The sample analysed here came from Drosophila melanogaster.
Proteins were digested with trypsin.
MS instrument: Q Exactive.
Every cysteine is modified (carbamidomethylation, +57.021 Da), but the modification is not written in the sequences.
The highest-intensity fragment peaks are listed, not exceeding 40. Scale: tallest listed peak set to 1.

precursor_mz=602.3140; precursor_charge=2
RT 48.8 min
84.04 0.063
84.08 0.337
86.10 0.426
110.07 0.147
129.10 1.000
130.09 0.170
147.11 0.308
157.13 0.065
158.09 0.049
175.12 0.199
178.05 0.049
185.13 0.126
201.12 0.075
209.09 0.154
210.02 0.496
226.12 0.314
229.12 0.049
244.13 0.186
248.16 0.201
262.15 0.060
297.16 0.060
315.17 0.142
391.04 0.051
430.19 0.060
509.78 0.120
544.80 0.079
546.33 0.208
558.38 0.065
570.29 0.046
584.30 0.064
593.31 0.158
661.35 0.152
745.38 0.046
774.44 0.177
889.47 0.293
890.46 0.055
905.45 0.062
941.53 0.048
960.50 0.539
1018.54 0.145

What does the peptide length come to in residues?
11 residues long.

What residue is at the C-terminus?
K, lysine.

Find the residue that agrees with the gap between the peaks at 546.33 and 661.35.
Measured gap 115.02 versus residue mass 115.03: a match to aspartate (D).

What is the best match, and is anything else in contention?
DKADLDGQLTK (near certain)

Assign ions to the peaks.
147.11,y1 +K
248.16,y2 +T
546.33,y5 +GQL
661.35,y6 +D
774.44,y7 +L
889.47,y8 +D
960.50,y9 +A
544.80,y10 2+ +K
244.13,b2 +DK
315.17,b3 +A
430.19,b4 +D
129.10,y1-H2O
130.09,y1-NH3
226.12,b2-H2O
297.16,b3-H2O
593.31,p-H2O 2+
201.12,internal DL-CO
229.12,internal DL
84.04,Q-NH3 immonium
84.08,K-NH3 immonium
86.10,L/I immonium